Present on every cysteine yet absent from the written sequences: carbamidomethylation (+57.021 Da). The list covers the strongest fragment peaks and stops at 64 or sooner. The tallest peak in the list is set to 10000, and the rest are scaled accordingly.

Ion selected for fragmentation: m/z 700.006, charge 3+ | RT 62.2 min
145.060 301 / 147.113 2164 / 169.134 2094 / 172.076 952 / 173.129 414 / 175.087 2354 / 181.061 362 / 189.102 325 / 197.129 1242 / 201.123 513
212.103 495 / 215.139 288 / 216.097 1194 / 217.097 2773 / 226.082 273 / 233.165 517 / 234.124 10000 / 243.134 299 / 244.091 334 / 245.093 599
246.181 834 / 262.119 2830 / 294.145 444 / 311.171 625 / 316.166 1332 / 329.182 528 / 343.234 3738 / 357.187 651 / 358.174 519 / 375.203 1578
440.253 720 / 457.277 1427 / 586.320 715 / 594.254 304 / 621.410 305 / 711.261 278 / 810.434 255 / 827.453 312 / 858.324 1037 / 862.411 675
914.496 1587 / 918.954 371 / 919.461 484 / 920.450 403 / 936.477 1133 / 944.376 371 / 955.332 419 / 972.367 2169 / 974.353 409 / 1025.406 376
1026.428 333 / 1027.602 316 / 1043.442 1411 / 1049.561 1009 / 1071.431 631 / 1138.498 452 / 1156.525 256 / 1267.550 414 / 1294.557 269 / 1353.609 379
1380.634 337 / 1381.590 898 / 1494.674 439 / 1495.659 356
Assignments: -
Peptide call: unidentified
Observed mass: 2096.996 Da

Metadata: The proteins underwent trypsin digestion. Precursors were fragmented using HCD.